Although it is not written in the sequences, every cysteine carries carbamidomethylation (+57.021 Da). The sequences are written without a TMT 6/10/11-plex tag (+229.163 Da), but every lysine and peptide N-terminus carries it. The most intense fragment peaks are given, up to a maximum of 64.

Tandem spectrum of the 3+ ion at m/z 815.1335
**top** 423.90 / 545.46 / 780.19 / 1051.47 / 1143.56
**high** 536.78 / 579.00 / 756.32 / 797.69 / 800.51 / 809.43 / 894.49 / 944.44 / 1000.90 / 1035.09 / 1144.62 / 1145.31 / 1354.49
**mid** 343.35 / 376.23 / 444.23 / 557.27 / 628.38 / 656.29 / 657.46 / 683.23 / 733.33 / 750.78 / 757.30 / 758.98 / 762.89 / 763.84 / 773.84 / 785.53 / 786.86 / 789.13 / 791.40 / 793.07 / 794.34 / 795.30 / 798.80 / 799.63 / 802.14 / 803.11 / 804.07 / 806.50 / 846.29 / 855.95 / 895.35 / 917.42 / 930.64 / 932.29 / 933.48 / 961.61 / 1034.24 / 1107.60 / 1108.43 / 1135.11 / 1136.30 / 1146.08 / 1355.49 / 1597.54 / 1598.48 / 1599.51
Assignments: 376.23 y_1 +K; 733.33 y_2 +K; 846.29 y_3 +L; 423.90 y_3++; 961.61 y_4 +D; 545.46 y_5++ +Q; 683.23 y_7++ +CD; 756.32 y_8++ +F; 894.49 y_10++ +FE; 1000.90 y_12++ +LV; 1051.47 y_13++ +T; 343.35 b_1 +L; 444.23 b_2 +T; 557.27 b_3 +L; 656.29 b_4 +V; 932.29 b_6 +FE; 1354.49 b_9 +FCD; 1597.54 b_11 +QD; 855.95 b_12++ +L; 1034.24 b_13++ +K; 628.38 a_4; 944.44 y_4-NH3 or y_11++; 809.43 precursor-H2O+++; 657.46 b_4 M+1; 933.48 b_6 M+1; 1355.49 b_9 M+1; 1598.48 b_11 M+1
Assignment: LTLVFEFCDQDLKK
Est. probability: 0.99
Close rivals: -
Modified residues: only the fixed ones | Molecular formula: C104[13C]12H186N21[15N]3O30S | Calculated monoisotopic mass: 2442.3801 Da | Precursor error: -0.6 ppm | Bonds covered: 11 of 13 | Measured neutral mass: 2442.379 Da | Order taken from the database: F5-E6, C8-D9

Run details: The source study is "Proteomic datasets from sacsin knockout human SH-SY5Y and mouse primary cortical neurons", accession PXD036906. Biological source: Mus musculus. The proteins had been digested by trypsin. The fragmentation method was CID. Fragments were measured at unit resolution, so match them within 0.5 m/z.